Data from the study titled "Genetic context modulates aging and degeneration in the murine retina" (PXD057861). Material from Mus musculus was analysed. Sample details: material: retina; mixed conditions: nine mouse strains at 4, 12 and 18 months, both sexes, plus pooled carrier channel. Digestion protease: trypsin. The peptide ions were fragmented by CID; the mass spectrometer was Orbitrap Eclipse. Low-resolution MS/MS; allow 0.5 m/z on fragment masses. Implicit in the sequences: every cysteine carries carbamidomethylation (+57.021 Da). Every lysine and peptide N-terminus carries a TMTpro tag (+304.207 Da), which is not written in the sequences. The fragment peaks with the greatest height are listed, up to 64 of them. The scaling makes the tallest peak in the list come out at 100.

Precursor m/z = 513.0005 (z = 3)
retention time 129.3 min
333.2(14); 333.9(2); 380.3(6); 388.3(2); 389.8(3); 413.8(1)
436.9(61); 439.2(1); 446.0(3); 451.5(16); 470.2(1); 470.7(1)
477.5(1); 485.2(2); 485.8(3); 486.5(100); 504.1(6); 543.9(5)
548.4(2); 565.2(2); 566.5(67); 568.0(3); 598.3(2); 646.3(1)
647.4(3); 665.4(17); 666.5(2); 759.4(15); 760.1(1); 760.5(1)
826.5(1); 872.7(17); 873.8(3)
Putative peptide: LLDLLVDK [0.99]
Mods: only the fixed ones
Calculated mass: 1535.9784 Da
Mass error: +0.8 ppm
Explained intensity: 92%
Bonds covered: 5 of 7
Protein's organism: Mus musculus
Residues the ladder does not order: L1-L2, D3-L4
Peaks accounted for: 333.2 y3²⁺, 380.3 b4²⁺, 389.8 y4²⁺, 436.9 b5²⁺, 451.5 y1, 486.5 b6²⁺, 504.1 y6²⁺, 543.9 b7²⁺, 566.5 y2, 647.4 y3-H2O, 665.4 y3, 666.5 y3 isotope, 759.4 b4, 872.7 b5, 873.8 b5 isotope